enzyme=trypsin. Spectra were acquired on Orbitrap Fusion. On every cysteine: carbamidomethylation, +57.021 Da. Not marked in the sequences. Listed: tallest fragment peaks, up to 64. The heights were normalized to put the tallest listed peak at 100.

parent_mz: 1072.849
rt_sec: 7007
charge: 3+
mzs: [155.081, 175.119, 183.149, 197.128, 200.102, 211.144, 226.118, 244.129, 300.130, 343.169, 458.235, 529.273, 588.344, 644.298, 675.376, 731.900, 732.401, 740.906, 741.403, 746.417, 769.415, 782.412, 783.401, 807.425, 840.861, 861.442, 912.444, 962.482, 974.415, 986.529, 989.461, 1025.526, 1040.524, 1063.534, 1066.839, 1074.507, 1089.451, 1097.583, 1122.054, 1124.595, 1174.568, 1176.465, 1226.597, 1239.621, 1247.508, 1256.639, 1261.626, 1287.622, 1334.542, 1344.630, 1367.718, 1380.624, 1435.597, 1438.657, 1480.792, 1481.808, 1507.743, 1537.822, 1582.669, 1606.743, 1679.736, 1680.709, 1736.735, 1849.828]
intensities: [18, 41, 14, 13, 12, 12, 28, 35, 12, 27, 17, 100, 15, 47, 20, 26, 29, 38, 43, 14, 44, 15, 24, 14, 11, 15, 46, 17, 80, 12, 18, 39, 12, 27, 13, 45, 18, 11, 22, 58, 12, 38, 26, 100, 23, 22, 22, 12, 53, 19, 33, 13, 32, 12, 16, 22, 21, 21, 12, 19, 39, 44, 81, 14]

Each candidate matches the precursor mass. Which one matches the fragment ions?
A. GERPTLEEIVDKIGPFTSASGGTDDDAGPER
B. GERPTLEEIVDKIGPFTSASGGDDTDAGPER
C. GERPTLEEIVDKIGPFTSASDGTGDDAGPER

C fits best. Matched b and y ions: 26 for A, 26 for B and 28 for C.

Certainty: 99%
Interpreted peaks: 175.119 (y1); 458.235 (y4); 529.273 (y5); 644.298 (y6); 974.415 (y10); 1089.451 (y11); 1176.465 (y12); 1247.508 (y13); 1334.542 (y14); 1435.597 (y15); 1582.669 (y16); 1679.736 (y17); 1736.735 (y18); 1849.828 (y19); 989.461 (y20++); 343.169 (b3); 783.401 (b7); 912.444 (b8); 1025.526 (b9); 1124.595 (b10); 1239.621 (b11); 1367.718 (b12); 1480.792 (b13); 740.906 (b13++); 1537.822 (b14); 769.415 (b14++); 1122.054 (b21++); 1344.630 (b26++); 731.900 (b13-H2O++); 732.401 (b13-NH3++); 1066.839 (precursor-H2O+++); 155.081 (int. GP); 226.118 (int. AGP); 244.129 (int. DK); 741.403 (b13++ iso1)